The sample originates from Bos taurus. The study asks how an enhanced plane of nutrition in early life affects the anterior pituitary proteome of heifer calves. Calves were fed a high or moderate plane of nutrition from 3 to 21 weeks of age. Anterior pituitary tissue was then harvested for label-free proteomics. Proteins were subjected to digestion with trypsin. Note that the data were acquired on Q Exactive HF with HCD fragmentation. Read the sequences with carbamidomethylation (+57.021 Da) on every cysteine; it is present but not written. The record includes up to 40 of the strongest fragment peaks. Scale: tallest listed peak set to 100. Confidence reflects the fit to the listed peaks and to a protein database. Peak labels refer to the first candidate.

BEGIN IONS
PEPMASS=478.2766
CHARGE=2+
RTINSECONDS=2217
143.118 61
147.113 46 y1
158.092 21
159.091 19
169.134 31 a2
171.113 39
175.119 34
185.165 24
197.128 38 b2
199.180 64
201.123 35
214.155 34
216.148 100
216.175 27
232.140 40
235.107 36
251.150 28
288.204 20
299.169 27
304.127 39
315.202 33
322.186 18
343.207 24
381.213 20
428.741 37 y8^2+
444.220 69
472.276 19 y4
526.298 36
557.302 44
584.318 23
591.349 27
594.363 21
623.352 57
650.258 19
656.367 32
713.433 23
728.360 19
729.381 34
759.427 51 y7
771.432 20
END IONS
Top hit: VPSLSPIDK
Certainty: almost certain, 99%
Modifications: none | Elemental formula: C43H74N10O14 | Backbone bonds with an ion: 4 of 8 | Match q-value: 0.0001 | Neutral mass: 954.539 Da | Order taken from the database: S3-S5, P6-D8
Probably co-isolated: VAIHYINPPNPAK (3+), giving b2 171.11, y3 315.20, y5 526.30, b5 584.32, y6 623.35